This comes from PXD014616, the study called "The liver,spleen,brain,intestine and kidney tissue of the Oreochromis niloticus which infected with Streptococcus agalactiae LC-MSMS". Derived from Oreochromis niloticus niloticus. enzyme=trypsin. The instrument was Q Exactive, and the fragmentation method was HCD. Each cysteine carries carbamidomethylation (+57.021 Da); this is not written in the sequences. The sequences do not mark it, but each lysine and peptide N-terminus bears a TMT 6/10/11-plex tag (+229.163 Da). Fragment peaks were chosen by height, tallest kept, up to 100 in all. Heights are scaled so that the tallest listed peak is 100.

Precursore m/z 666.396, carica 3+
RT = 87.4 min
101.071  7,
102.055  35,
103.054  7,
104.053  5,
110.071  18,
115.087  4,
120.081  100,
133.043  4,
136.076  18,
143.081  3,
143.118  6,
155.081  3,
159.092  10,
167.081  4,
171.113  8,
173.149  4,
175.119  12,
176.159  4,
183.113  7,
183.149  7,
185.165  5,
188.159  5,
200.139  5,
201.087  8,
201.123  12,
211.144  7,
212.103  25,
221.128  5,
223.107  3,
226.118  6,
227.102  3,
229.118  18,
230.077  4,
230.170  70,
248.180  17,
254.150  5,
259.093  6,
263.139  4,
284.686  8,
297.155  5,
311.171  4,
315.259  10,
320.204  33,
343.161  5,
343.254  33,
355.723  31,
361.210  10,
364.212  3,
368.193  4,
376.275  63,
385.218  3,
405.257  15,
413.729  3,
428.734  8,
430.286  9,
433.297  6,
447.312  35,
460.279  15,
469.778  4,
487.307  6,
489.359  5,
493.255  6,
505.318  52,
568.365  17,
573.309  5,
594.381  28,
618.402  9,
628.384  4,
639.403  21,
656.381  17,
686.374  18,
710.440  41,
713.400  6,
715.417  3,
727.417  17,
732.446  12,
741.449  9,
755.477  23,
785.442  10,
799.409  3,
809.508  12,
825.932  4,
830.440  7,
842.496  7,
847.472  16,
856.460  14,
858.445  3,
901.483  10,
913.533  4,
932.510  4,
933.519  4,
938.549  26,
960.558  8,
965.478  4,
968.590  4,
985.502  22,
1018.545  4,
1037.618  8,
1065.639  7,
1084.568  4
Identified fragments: 376.275 y1 | 505.318 y2 | 618.402 y3 | 732.446 y4 | 847.472 y5 | 960.558 y6 | 343.254 b1 | 568.365 b3 | 639.403 b4 | 710.440 b5 | 809.508 b6 | 938.549 b7 | 1037.618 b8 | 487.307 y2-H2O | 830.440 y5-NH3 | 315.259 a1 | 297.155 internal PQA | 343.161 internal IDN | 368.193 internal PQAA | 101.071 Imm-Q | 102.055 Imm-E | 230.170 tag ion
Rank 1: IPQAAVEVIDNIEK
Confidence in the match: almost certain, 99%
Other possibilities: none found
Formula: C84[13C]8H155N19[15N]2O27 | Bonds covered: 12 of 13 | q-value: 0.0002 | Species: Oreochromis niloticus | Residues whose order the peaks leave open: P2-Q3